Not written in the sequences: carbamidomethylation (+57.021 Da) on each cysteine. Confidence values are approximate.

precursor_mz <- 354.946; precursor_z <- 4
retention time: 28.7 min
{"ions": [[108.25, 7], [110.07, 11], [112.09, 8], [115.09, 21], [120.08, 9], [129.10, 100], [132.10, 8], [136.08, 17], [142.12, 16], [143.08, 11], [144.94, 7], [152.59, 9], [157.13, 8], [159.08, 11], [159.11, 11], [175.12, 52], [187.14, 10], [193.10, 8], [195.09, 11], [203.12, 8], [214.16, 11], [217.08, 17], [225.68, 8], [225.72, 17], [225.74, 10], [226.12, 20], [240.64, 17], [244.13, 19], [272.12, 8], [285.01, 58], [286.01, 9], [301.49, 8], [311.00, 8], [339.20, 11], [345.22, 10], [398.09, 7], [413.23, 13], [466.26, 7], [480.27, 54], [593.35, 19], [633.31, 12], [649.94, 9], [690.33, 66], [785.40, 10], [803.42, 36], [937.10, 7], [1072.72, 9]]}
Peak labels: {"y(6)+": 690.33, "y(1)+": 175.12, "y(7)+": 803.42, "Y immonium": 136.08, "y(3)+": 413.23, "y(5)+": 633.31, "H immonium": 110.07, "y(7)-H2O+": 785.40, "a(2)+": 187.14, "R-NH3 immonium": 112.09, "int GVD": 272.12, "y(8)++": 466.26}
Sequences that fit:
* ITGVDKLGGYTHR, almost certain
Formula: C62H101N19O19
Calculated mass: 1415.7521 Da
Bonds covered: 6 of 12
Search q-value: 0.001

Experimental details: Species of origin: Streptomyces peucetius subsp. caesius. Protease used: trypsin. The measurements used Q Exactive HF as the mass spectrometer and HCD for fragmentation.